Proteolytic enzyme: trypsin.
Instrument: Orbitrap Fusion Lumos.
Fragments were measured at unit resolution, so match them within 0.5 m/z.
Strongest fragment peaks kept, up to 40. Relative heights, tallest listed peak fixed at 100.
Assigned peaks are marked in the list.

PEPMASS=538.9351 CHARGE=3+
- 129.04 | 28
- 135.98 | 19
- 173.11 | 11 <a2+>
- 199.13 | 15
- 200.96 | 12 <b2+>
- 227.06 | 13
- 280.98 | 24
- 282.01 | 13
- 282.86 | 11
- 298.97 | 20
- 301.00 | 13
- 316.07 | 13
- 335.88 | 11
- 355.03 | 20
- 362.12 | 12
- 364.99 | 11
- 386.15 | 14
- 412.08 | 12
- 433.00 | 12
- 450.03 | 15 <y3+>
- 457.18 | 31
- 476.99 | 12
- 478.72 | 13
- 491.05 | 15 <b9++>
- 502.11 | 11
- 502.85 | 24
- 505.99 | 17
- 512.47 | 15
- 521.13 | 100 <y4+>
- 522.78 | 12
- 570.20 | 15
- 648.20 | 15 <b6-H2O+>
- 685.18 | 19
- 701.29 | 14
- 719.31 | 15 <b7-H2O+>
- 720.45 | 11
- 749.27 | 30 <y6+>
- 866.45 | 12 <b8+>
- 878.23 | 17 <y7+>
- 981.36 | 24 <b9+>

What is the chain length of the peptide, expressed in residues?
Residues: 14.

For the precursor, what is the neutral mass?
With 1.00728 as the proton mass, (m/z − 1.00728) × 3 = 1613.783 Da.

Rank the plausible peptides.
{"SIHLNTAEDIAQM(+15.99)R": 0.99}